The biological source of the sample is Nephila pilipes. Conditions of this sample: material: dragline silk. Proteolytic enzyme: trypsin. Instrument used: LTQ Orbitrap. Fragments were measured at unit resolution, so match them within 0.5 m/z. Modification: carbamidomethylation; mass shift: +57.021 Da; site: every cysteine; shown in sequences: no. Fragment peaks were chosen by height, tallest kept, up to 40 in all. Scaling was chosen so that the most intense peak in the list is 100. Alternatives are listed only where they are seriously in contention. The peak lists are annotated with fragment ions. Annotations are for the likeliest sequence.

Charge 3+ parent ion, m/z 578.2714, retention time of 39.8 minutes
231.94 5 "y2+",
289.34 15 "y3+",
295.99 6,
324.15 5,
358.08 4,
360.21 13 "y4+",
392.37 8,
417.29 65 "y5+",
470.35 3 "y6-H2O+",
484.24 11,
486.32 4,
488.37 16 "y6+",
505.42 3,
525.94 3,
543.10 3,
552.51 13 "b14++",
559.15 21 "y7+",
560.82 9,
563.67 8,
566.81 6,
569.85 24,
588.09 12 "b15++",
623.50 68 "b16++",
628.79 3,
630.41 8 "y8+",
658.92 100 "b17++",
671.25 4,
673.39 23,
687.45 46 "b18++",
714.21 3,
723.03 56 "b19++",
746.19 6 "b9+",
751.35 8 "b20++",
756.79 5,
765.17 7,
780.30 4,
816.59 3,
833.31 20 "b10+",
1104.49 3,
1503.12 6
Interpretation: GPGYGGEGASGAAAAAAGAGGR - highly likely
Modified residues: none
Monoisotopic mass: 1731.7925 Da
Matched intensity: 76%
Backbone bonds with an ion: 9 of 21
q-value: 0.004
From protein: Major ampullate spidroin 3C variant 1 (MaSp3C1, A0A8X6USJ2)
Specificity: one end was not made by the enzyme
Stretches of unproven order: G1-A9, G11-A14, G21-R22